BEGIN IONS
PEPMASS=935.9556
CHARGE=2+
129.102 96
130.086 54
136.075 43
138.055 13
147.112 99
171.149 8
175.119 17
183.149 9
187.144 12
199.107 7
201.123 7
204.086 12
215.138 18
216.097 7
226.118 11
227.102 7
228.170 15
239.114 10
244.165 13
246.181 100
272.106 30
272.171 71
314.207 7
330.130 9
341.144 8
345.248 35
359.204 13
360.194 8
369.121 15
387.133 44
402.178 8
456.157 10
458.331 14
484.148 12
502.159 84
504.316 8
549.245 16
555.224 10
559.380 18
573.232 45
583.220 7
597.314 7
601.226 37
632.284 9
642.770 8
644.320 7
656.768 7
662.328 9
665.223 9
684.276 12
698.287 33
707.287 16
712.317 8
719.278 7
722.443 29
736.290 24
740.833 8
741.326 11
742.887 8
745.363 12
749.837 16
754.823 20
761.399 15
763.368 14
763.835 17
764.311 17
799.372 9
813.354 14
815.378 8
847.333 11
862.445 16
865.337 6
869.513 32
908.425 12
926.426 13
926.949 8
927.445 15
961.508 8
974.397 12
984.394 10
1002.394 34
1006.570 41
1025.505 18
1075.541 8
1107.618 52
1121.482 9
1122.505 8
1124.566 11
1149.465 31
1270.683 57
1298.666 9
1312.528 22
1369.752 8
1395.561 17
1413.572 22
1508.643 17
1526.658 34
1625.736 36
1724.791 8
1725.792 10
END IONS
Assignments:
147.11  y_1 +K
246.18  y_2 +V
345.25  y_3 +V
458.33  y_4 +L
559.38  y_5 +T
722.44  y_6 +Y
869.51  y_7 +F
1006.57  y_8 +H
1107.62  y_9 +T
1270.68  y_10 +Y
1369.75  y_11 +V
742.89  y_12++ +D
272.11  b_2 +C(+39.99)K
387.13  b_3 +D
502.16  b_4 +D
601.23  b_5 +V
865.34  b_7 +YT
1002.39  b_8 +H
1149.47  b_9 +F
1312.53  b_10 +Y
656.77  b_10++
1413.57  b_11 +T
707.29  b_11++
1526.66  b_12 +L
763.84  b_12++
1625.74  b_13 +V
1724.79  b_14 +V
129.10  y_1-H2O
130.09  y_1-NH3
228.17  y_2-H2O
369.12  b_3-H2O
484.15  b_4-H2O
583.22  b_5-H2O
847.33  b_7-H2O
984.39  b_8-H2O
1395.56  b_11-H2O
698.29  b_11-H2O++
1508.64  b_12-H2O
754.82  b_12-H2O++
573.23  a_5
974.40  a_8
926.95  precursor-H2O++
927.45  precursor-NH3++
187.14  internal TL-CO
215.14  internal TL
239.11  internal TH
314.21  internal TLV
330.13  internal DDV
402.18  internal YTH
549.25  internal YTHF
136.08  immonium Y
1725.79  b_14 M+1
Peptide call: C(+39.99)KDDVYTHFYTLVVK [leaning]
Measured neutral mass: 1869.897 Da

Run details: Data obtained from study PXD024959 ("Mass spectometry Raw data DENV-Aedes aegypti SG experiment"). Organisms in this study: Aedes aegypti and Dengue virus. Proteins were subjected to digestion with trypsin.